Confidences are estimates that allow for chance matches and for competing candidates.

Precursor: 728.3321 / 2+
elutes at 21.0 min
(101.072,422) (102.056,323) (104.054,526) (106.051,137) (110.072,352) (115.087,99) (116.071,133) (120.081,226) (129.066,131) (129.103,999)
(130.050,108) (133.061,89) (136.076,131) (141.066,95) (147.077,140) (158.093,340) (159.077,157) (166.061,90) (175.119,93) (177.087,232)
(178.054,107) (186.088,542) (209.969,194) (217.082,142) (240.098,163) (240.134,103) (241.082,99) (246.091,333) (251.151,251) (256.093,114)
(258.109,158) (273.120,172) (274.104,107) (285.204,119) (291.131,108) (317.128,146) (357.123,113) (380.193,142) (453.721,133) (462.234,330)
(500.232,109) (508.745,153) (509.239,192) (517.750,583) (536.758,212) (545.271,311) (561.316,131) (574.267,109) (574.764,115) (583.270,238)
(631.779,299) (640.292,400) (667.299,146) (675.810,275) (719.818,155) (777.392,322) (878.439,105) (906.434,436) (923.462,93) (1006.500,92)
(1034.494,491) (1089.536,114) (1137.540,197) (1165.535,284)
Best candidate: KREFSEEQMNAS
How sure: 0.99
Modified residues: none; Molecular formula: C59H94N18O23S; Precursor mass error: +2.5 ppm; Intensity explained: 67%; Bond coverage: 8 of 11; Measured neutral mass: 1454.650 Da
Fragment matches:
(101.072,422)(imm Q) (102.056,323)(imm E) (104.054,526)(imm M) (106.051,137)(y1) (110.072,352)(?) (115.087,99)(?) (116.071,133)(?) (120.081,226)(imm F) (129.066,131)(?) (129.103,999)(?)
(130.050,108)(?) (133.061,89)(?) (136.076,131)(?) (141.066,95)(?) (147.077,140)(?) (158.093,340)(int NA-CO) (159.077,157)(y2-H2O) (166.061,90)(?) (175.119,93)(?) (177.087,232)(y2)
(178.054,107)(?) (186.088,542)(int NA) (209.969,194)(?) (217.082,142)(int SE) (240.098,163)(int EQ-H2O) (240.134,103)(?) (241.082,99)(?) (246.091,333)(int MN) (251.151,251)(?) (256.093,114)(?)
(258.109,158)(int EQ) (273.120,172)(y3-H2O) (274.104,107)(y3-NH3) (285.204,119)(b2) (291.131,108)(y3) (317.128,146)(int MNA) (357.123,113)(?) (380.193,142)(b6-H2O++) (453.721,133)(b7++) (462.234,330)(?)
(500.232,109)(?) (508.745,153)(b8-H2O++) (509.239,192)(b8-NH3++) (517.750,583)(b8++) (536.758,212)(?) (545.271,311)(?) (561.316,131)(b4) (574.267,109)(b9-H2O++) (574.764,115)(b9-H2O++ isotope) (583.270,238)(b9++)
(631.779,299)(b10-NH3++) (640.292,400)(b10++) (667.299,146)(b11-NH3++) (675.810,275)(b11++) (719.818,155)(parent-NH3++) (777.392,322)(b6) (878.439,105)(a7) (906.434,436)(b7) (923.462,93)(?) (1006.500,92)(a8)
(1034.494,491)(b8) (1089.536,114)(?) (1137.540,197)(a9) (1165.535,284)(b9)

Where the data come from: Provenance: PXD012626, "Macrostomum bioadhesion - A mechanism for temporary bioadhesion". Species of origin: Macrostomum lignano. enzyme=Lys-N. The instrument was Q Exactive, and the fragmentation method was HCD.